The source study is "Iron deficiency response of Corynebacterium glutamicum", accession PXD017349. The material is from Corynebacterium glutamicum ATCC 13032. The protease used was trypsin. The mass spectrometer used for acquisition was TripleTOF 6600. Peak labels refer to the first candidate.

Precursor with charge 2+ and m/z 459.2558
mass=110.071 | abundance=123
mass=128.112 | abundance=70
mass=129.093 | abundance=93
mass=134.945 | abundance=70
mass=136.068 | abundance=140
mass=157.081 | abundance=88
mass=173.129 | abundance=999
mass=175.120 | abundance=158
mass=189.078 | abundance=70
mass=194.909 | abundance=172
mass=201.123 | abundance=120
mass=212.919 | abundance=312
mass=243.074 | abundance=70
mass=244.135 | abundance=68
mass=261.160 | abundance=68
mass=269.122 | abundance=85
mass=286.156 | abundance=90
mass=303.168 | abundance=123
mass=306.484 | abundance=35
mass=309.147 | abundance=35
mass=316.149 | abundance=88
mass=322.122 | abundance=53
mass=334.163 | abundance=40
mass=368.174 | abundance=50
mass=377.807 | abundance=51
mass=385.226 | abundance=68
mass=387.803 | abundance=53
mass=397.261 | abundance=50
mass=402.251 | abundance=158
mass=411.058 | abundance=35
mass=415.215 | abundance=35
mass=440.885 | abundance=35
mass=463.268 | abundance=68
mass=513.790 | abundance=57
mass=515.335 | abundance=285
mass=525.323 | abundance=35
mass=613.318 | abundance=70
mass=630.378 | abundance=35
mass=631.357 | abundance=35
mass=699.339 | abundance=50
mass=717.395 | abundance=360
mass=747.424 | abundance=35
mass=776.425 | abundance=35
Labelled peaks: 173.129 -> a2 | 717.395 -> y6 | 515.335 -> y4 | 402.251 -> y3 | 175.120 -> y1 | 201.123 -> b2 | 286.156 -> y2-NH3 | 385.226 -> y3-NH3
Best match: SLSDLVQR [high, 95%]
Mods: none | Elemental formula: C38H68N12O14 | Calculated mass: 916.4978 Da | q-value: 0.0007 | Protein: Protein translocase subunit SecA 1 (secA1, Q8NSB6) | Organism: Corynebacterium glutamicum | Measured neutral mass: 916.497 Da | Residues whose order the peaks leave open: S1-L2, S3-D4, V6-Q7